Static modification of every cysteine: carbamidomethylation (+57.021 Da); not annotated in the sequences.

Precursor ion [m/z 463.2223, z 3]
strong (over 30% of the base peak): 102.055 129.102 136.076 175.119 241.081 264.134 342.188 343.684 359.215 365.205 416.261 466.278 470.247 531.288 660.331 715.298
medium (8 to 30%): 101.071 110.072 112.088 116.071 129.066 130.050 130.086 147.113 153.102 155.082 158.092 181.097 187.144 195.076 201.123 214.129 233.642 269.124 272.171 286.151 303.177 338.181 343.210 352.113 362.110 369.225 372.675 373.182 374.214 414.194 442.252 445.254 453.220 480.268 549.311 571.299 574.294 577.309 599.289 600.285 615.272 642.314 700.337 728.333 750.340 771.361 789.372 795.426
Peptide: RGQQEEEDLQR, 99%
Modifications: none
Elemental formula: C54H90N20O23
Monoisotopic mass: 1386.6488 Da
Intensity explained: 42%
Bonds covered: 9 of 10
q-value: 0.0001
Protein: Ankyrin repeat domain-containing protein 13D (ANKRD13D, Q6ZTN6)
Protein's organism: Homo sapiens
Order not shown by the fragments: R1-G2
Annotation:
y1+ 175.119
E immonium 102.055
b4+ 470.247
y3+ 416.261
y5+ 660.331
b3+ 342.188
y4+ 531.288
b5+ 599.289
b2+ 214.129
y6+ 789.372
y2+ 303.177
y2-NH3+ 286.151
Q immonium 101.071
R-NH3 immonium 112.088
a4+ 442.252
a5+ 571.299
b6+ 728.333
y1-NH3+ 158.092
y5-H2O+ 642.314
y6-H2O+ 771.361
a6+ 700.337
b4-NH3+ 453.220

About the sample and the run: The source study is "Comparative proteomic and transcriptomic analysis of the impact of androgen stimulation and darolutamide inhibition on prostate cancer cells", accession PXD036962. Biological source: Homo sapiens. Experimental condition: strain: VCaP; material: prostate cancer cell line. The protein sample was treated with trypsin for digestion. Acquired on Q Exactive Plus with HCD.